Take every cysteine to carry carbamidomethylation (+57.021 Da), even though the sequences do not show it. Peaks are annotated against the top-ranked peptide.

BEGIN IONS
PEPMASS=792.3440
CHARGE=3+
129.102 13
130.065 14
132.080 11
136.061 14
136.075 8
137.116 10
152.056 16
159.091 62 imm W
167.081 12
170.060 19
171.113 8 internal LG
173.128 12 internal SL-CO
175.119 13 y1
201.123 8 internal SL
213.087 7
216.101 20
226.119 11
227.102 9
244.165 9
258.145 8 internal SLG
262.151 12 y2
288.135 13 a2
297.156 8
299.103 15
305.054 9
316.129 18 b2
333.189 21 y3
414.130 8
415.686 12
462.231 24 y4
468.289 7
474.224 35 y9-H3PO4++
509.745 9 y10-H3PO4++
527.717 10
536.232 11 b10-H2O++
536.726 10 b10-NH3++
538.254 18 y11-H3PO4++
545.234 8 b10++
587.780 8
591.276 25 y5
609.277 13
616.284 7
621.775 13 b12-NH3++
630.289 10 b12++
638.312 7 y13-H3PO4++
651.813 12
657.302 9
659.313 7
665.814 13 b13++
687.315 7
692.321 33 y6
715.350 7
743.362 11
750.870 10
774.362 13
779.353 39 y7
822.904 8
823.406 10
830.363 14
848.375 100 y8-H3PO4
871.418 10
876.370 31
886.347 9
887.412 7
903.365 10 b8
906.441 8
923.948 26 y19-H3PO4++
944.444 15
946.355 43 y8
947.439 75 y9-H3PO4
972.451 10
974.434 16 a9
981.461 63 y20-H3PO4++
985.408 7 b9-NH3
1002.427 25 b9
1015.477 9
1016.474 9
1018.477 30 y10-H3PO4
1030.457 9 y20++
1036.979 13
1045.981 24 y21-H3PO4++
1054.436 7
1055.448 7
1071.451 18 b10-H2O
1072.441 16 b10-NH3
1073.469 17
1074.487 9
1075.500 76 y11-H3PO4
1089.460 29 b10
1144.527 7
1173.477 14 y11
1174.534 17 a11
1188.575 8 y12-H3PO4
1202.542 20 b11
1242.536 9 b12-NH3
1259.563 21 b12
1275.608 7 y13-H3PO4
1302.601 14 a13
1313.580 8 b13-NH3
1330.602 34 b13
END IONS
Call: WEDGSRDGVSLGAVS(ph)STEEASR
Match probability: 0.80
Close rivals: WEDGSRDGVSLGAVSS(ph)TEEASR, 0.15
Protein match: Small integral membrane protein 1 (SMIM1, B2RUZ4)
Position in protein: 13-34
Neutral mass: 2374.010 Da

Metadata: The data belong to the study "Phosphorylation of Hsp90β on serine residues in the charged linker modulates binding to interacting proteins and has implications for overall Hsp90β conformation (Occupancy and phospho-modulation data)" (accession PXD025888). Organism of origin: Homo sapiens. Acquisition instrument: Orbitrap Fusion.